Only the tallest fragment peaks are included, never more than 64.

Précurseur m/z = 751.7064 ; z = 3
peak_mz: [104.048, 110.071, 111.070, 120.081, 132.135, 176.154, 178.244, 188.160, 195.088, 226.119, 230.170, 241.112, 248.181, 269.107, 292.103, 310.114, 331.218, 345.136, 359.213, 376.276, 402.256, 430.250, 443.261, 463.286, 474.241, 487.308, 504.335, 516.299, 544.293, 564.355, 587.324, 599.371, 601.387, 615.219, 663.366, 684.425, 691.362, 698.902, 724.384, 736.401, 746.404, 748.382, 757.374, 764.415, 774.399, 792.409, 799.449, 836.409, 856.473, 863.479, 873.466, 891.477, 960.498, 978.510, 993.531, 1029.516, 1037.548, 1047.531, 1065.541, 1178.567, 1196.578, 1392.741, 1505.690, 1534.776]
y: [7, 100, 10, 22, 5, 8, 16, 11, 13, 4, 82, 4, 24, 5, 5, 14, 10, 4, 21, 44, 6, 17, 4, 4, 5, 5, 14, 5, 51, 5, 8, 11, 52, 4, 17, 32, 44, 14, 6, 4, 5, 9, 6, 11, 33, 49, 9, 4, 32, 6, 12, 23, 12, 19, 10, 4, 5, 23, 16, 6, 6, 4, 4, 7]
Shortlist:
  [TMT6plex]-EANFTVSSMHGDM[Oxidation]PQK[TMT6plex] (prob. 99%)
Modifications: a TMT 6/10/11-plex tag on the N-terminus, oxidation on M13 and a TMT 6/10/11-plex tag on K16
Elemental formula: C90[13C]8H155N23[15N]2O31S2
Precursor error: +0.1 ppm
Protein match: Eukaryotic initiation factor 4A-III (EIF4A3, P38919)
Location: 299-314
Species: Homo sapiens
Observed mass: 2252.097 Da
Residues the ladder does not order: H10-D12
Peak identities: {"Imm-H": 110.071, "Imm-F": 120.081, "int. HG": 195.088, "int. PQ": 226.119, "cleaved tag": 230.170, "int. MH-CO": 241.112, "int. MH": 269.107, "int. HGD": 310.114, "a1": 331.218, "b1": 359.213, "y1": 376.276, "a2": 402.256, "b2": 430.250, "y2-NH3": 487.308, "y2": 504.335, "a3": 516.299, "b3": 544.293, "y3": 601.387, "a4": 663.366, "y4-CH4SO": 684.425, "b4": 691.362, "a5": 764.415, "b5-H2O": 774.399, "b5": 792.409, "y5-CH4SO": 799.449, "y6-CH4SO": 856.473, "a6": 863.479, "b6-H2O": 873.466, "b6": 891.477, "b7-H2O": 960.498, "b7": 978.510, "y7-CH4SO": 993.531, "a8": 1037.548, "b8-H2O": 1047.531, "b8": 1065.541, "b9-H2O": 1178.567, "b9": 1196.578, "b12": 1505.690}

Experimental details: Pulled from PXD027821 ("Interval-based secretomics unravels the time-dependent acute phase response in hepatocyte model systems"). This one is from Homo sapiens. Recorded for this sample: material: secretome (cell culture supernatant). Protein digestion was performed with trypsin. Instrument used: Q Exactive.